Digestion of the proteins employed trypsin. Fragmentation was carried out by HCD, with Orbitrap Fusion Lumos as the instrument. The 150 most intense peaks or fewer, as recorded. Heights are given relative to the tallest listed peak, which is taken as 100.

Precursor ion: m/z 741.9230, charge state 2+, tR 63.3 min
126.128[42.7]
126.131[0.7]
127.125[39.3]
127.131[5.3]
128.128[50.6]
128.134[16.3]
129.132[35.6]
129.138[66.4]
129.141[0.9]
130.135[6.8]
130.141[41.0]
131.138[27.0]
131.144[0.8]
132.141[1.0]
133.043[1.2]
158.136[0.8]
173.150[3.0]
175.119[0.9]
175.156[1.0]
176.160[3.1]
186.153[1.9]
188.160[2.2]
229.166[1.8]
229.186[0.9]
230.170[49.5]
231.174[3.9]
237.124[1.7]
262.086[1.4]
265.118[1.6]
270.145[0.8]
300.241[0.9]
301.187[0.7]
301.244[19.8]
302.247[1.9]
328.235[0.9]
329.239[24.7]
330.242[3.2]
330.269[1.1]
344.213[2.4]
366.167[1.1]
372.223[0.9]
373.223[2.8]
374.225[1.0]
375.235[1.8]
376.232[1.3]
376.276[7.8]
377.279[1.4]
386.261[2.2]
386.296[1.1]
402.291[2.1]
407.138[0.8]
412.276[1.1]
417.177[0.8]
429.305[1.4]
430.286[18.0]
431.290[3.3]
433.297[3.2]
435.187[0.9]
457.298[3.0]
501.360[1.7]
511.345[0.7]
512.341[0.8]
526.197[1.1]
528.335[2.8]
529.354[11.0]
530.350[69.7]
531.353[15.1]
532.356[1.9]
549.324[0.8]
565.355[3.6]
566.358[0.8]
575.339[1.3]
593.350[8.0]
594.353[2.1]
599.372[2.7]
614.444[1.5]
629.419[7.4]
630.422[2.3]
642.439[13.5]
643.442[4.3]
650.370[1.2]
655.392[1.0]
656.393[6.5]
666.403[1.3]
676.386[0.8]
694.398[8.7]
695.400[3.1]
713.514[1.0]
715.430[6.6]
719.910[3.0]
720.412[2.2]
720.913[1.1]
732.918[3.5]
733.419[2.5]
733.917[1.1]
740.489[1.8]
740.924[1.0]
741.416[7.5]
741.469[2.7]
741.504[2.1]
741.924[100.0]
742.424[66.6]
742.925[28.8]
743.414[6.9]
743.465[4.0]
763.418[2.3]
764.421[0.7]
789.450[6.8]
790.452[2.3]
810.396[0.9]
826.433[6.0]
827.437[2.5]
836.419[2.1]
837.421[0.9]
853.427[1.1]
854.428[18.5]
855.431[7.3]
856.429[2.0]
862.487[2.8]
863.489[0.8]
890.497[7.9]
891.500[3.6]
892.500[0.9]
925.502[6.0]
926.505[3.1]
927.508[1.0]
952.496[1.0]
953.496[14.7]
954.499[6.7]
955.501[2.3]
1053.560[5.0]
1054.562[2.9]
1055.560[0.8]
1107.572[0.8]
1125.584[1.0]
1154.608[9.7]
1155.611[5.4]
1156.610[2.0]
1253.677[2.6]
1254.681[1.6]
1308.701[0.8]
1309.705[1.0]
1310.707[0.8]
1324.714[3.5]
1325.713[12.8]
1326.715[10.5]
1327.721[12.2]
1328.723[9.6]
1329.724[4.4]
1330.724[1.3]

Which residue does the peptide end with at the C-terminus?
Lysine, written K.

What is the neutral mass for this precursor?
It comes to 1481.831 Da, via (m/z − 1.00728) × 2.

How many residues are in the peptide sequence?
Residues: 9.

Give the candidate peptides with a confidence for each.
* (tmt)-VTYTC(cam)VPGK(tmt) | 99%

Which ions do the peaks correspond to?
126.128 [tag reporter], 126.131 [tag reporter], 127.125 [tag reporter], 127.131 [tag reporter], 128.128 [tag reporter], 128.134 [tag reporter], 129.132 [tag reporter], 129.138 [tag reporter], 129.141 [tag reporter], 130.135 [tag reporter], 130.141 [tag reporter], 131.138 [tag reporter], 131.144 [tag reporter], 132.141 [tag reporter 13C], 133.043 [immonium C(cam)], 230.170 [cleaved tag], 231.174 [cleaved tag 13C], 237.124 [internal TY-28], 262.086 [internal TC(cam)], 265.118 [internal TY], 301.244 [a1], 302.247 [a1 13C], 329.239 [b1], 330.242 [b1 13C], 366.167 [internal TYT], 376.276 [y1], 377.279 [y1 13C], 402.291 [a2], 412.276 [b2-18], 430.286 [b2], 431.290 [b2 13C], 433.297 [y2], 512.341 [y3-18], 526.197 [internal TYTC(cam)], 530.350 [y3], 531.353 [y3 13C], 532.356 [y3 13C2], 565.355 [a3], 566.358 [a3 13C], 575.339 [b3-18], 593.350 [b3], 594.353 [b3 13C], 629.419 [y4], 630.422 [y4 13C], 666.403 [a4], 676.386 [b4-18], 694.398 [b4], 695.400 [b4 13C], 732.918 [precursor-18^2], 733.419 [precursor-18^2 13C], 733.917 [precursor-18^2 13C2], 741.924 [precursor^2], 742.424 [precursor^2 13C], 742.925 [precursor^2 13C2], 789.450 [y5], 790.452 [y5 13C], 826.433 [a5], 827.437 [a5 13C], 836.419 [b5-18], 837.421 [b5-18 13C], 854.428 [b5], 855.431 [b5 13C], 856.429 [b5 13C2], 890.497 [y6], 891.500 [y6 13C], 892.500 [y6 13C2], 925.502 [a6], 926.505 [a6 13C], 927.508 [a6 13C2], 953.496 [b6], 954.499 [b6 13C], 955.501 [b6 13C2], 1053.560 [y7], 1054.562 [y7 13C], 1055.560 [y7 13C2], 1107.572 [b8], 1154.608 [y8], 1155.611 [y8 13C], 1156.610 [y8 13C2]

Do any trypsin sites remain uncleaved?
It has none.

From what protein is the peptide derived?
Chaperone protein dnaK1 (dnaK1, P50020), residues 87 to 95 (not unique: other genes encoding it, 1).